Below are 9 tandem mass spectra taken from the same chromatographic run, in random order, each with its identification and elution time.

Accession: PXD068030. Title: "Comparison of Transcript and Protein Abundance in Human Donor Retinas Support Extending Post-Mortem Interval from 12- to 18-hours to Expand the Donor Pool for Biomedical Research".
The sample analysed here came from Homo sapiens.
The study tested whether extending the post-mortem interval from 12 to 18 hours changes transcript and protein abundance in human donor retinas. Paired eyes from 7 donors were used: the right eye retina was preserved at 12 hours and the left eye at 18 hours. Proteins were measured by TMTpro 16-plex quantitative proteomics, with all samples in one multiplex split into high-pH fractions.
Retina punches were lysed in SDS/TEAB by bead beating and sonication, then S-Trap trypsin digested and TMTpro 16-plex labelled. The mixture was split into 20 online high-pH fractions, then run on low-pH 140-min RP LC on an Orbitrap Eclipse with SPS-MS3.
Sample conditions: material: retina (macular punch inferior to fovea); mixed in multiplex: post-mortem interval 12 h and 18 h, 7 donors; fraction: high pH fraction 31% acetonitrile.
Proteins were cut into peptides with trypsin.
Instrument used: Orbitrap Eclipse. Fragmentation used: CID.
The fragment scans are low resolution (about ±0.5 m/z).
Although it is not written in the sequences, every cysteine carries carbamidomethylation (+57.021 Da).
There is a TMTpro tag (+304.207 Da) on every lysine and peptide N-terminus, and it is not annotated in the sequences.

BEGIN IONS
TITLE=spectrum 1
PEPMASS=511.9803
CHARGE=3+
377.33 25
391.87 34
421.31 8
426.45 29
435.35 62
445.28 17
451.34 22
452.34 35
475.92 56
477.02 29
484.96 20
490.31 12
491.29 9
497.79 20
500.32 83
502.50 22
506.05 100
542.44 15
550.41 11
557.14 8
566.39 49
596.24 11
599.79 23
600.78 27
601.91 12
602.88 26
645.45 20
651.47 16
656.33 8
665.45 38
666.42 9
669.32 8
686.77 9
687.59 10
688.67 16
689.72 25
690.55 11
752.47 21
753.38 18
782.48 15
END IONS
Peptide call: ILNHSVDK (confidence 0.95)
Fragment ions: {"b4^2": 391.87, "b5-H2O^2": 426.45, "b5^2": 435.35, "y5^2": 445.28, "y1": 451.34, "b6-H2O^2": 475.92, "b6^2": 484.96, "y6^2": 502.50, "p-H2O^3": 506.05, "b7^2": 542.44, "y2": 566.39, "b3": 645.45, "y3": 665.45, "y3 isotope": 666.42, "y4": 752.47, "b4": 782.48}
Elution time: 40.7 minutes

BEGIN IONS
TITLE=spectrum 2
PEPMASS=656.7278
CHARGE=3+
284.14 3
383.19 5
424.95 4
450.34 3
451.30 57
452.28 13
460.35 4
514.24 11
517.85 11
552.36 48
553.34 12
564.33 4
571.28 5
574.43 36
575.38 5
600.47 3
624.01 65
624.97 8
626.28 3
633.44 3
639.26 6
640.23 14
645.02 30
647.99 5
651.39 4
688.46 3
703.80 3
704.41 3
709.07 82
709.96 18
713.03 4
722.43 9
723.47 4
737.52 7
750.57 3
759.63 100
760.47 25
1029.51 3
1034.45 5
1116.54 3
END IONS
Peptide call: GIIEMADLVAVTK (confidence 0.99)
Fragment ions: {"y1": 451.30, "y1 isotope": 452.28, "b6^2": 460.35, "b7^2": 517.85, "y2": 552.36, "y2 isotope": 553.34, "b8^2": 574.43, "b9^2": 624.01, "y9^2": 626.28, "y3-H2O": 633.44, "y3": 651.39, "y4-H2O": 704.41, "b11^2": 709.07, "y4": 722.43, "y4 isotope": 723.47, "b12-H2O^2": 750.57, "b12^2": 759.63, "b7": 1034.45}
Elution time: 92.9 minutes

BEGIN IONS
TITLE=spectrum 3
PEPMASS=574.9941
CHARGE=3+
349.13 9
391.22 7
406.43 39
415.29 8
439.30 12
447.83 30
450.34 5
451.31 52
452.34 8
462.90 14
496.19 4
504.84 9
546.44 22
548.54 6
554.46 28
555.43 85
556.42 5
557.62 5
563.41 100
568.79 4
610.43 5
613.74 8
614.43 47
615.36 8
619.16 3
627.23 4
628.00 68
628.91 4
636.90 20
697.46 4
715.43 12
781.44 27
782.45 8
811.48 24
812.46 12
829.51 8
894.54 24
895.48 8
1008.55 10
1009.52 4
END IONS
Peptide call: SFAGNLNTYK (confidence 0.99)
Fragment ions: {"b5^2": 391.22, "y4^2": 415.29, "b6^2": 447.83, "y1": 451.31, "y1 isotope": 452.34, "y5-H2O^2": 462.90, "b7^2": 504.84, "b8-H2O^2": 546.44, "b8^2": 555.43, "b3": 610.43, "y2": 614.43, "y2 isotope": 615.36, "b9-H2O^2": 628.00, "b9^2": 636.90, "y3-H2O": 697.46, "y3": 715.43, "b5": 781.44, "b5 isotope": 782.45, "y4-H2O": 811.48, "y4": 829.51, "b6": 894.54, "b6 isotope": 895.48, "b7": 1008.55, "b7 isotope": 1009.52}
Elution time: 54.6 minutes

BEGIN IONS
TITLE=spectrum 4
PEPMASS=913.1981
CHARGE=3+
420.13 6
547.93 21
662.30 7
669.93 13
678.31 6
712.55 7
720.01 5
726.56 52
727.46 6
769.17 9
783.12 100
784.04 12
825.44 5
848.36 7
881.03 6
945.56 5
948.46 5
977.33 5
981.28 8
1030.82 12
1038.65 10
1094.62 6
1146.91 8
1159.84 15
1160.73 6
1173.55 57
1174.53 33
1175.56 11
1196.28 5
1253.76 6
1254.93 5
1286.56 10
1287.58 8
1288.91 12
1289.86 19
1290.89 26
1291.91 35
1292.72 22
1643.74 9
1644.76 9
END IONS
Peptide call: DLEKPFLLPVEAVYSVPGR (confidence 0.99)
Fragment ions: {"b1": 420.13, "b4^2": 547.93, "b3": 662.30, "b6^2": 669.93, "y6": 678.31, "b7^2": 726.56, "b8^2": 783.12, "y8": 848.36, "b10^2": 881.03, "b11^2": 945.56, "y9": 977.33, "b12^2": 981.28, "b13^2": 1030.82, "y16^2": 1038.65, "b4": 1094.62, "y18^2": 1159.84, "y11": 1173.55, "y11 isotope": 1174.53, "b16-H2O^2": 1196.28, "b17^2": 1253.76, "y12": 1286.56, "y12 isotope": 1287.58, "y15": 1643.74, "y15 isotope": 1644.76}
Elution time: 89.6 minutes

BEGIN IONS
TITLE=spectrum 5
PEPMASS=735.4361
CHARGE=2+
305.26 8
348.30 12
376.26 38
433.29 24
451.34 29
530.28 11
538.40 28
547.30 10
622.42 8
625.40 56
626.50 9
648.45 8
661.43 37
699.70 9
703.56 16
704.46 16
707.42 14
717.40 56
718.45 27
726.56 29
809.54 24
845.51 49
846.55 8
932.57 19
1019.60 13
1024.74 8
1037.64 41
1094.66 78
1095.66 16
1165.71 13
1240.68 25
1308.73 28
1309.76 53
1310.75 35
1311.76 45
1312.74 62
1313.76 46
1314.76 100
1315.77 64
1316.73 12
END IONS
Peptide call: AGPMALSSK (confidence 0.99)
Fragment ions: {"a1": 348.30, "b1": 376.26, "b2": 433.29, "y1": 451.34, "b3": 530.28, "y2": 538.40, "y3": 625.40, "y3 isotope": 626.50, "b4": 661.43, "a5": 704.46, "p-H2O^2": 726.56, "y5": 809.54, "b6": 845.51, "b6 isotope": 846.55, "b7": 932.57, "b8": 1019.60, "y7": 1037.64, "y8": 1094.66, "y8 isotope": 1095.66}
Elution time: 46.8 minutes

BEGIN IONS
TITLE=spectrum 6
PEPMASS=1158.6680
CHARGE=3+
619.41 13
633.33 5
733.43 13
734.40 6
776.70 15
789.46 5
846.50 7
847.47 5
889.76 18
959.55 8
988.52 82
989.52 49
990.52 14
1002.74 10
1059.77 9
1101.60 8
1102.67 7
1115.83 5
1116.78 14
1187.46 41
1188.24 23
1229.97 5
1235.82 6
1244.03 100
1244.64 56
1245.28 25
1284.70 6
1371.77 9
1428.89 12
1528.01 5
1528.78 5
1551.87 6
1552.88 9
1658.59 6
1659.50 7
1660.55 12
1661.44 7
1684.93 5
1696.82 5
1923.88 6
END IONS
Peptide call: DTIVLLCKPEPELNAAIPSANPAK (confidence 0.99)
Fragment ions: {"y3": 619.41, "y4 or b4": 733.43, "b8^2": 776.70, "b5": 846.50, "b10^2": 889.76, "b6": 959.55, "y7": 988.52, "y7 isotope": 989.52, "b12^2": 1002.74, "b16^2": 1187.46, "b17^2": 1244.03, "y20^2 or b20^2": 1371.77, "y23^2": 1528.01, "b8": 1551.87, "y14": 1696.82}
Elution time: 77.1 minutes

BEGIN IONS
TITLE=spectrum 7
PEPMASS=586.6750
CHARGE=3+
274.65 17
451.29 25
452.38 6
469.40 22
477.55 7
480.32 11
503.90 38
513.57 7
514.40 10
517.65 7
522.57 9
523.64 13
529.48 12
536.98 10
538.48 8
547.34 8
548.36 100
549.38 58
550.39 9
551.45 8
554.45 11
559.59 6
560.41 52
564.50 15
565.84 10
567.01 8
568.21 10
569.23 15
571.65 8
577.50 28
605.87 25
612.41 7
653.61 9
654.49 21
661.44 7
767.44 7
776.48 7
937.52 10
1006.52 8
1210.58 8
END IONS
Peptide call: DAYIGLCLPK (confidence 0.99)
Fragment ions: {"y2^2": 274.65, "y1": 451.29, "y1 isotope": 452.38, "b6^2": 469.40, "y2": 548.36, "b8^2": 605.87, "b9^2 or b3": 654.49, "y3": 661.44, "b4": 767.44, "b6": 937.52, "b8": 1210.58}
Elution time: 71.8 minutes

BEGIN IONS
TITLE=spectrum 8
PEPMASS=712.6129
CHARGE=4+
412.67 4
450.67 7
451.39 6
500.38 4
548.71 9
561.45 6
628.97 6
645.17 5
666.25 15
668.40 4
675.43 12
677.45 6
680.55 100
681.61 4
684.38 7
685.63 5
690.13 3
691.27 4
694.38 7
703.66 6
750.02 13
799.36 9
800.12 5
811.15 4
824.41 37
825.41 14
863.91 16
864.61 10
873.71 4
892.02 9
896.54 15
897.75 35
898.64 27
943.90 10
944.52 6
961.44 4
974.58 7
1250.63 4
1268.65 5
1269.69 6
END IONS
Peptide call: YKPVCNQVECHPYFNQR (confidence 0.99)
Fragment ions: {"y6^2": 412.67, "b4^2": 548.71, "y8^2": 561.45, "b5^2": 628.97, "y10-H2O^2": 666.25, "y10^2": 675.43, "b7^2": 750.02, "b8^2": 799.36, "y6": 824.41, "y6 isotope": 825.41, "b9^2": 863.91, "b16^3": 892.02, "b10^2": 943.90, "y7": 961.44, "y15^2": 974.58, "y9": 1250.63}
Elution time: 45.5 minutes

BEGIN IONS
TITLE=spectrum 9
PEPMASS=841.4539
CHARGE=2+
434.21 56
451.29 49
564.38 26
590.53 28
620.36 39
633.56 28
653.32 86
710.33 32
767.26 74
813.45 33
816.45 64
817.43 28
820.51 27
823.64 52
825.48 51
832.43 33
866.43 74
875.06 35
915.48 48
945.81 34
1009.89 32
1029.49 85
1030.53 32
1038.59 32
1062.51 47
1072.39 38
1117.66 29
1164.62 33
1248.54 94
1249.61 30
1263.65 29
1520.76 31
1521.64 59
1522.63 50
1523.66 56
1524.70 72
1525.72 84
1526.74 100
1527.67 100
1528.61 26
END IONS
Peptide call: EWFVYPGNPLR (confidence 0.99)
Fragment ions: {"b1": 434.21, "b2": 620.36, "y6": 653.32, "b3": 767.26, "y7": 816.45, "y7 isotope": 817.43, "p-H2O^2": 832.43, "b4": 866.43, "y8": 915.48, "b5": 1029.49, "b5 isotope": 1030.53, "y9": 1062.51, "y10": 1248.54, "y10 isotope": 1249.61}
Elution time: 79.5 minutes